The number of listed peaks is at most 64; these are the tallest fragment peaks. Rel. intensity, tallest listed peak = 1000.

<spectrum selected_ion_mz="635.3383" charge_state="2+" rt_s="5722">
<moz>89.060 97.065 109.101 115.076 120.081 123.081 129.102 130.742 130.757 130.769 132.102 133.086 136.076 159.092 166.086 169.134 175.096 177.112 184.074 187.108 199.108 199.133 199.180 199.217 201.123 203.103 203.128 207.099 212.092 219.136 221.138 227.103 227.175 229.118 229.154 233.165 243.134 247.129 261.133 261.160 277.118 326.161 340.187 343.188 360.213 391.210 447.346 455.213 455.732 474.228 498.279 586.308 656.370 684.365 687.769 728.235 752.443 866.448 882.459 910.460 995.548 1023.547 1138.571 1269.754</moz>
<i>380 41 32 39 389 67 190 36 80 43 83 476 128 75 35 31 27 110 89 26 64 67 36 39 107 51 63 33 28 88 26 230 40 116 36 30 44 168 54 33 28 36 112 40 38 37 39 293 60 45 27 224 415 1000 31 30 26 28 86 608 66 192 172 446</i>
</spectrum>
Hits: {"WRMPIPELDL": 0.99}
Error: +2.6 ppm
Intensity explained: 50%
From protein: Protein AF1q (MLLT11, Q13015)
Location: 15-24
Species: Homo sapiens
Stretches of unproven order: W1-R2, P4-I5
Identified fragments:
m/z 684.365: b5
m/z 910.460: b7
m/z 656.370: a5
m/z 455.213: int PELD
m/z 586.308: y5
m/z 1023.547: b8
m/z 1138.571: b9
m/z 247.129: y2
m/z 229.118: y2-H2O
m/z 340.187: int IPE
m/z 882.459: a7
m/z 132.102: y1
m/z 159.092: imm(W)
m/z 995.548: a8
m/z 455.732: b7(2+)
m/z 474.228: b3
m/z 343.188: b2
m/z 360.213: y3
m/z 391.210: b6(2+)
m/z 326.161: b2-NH3

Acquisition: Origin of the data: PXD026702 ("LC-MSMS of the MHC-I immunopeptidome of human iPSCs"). The sample derives from Homo sapiens. Experimental condition: strain: Fibro-iPSC; material: cells; treatment: untreated; extract: MHC class I immunoprecipitation (W6/32). No protease step here; the peptides were measured undigested. MS/MS acquired on Q Exactive HF.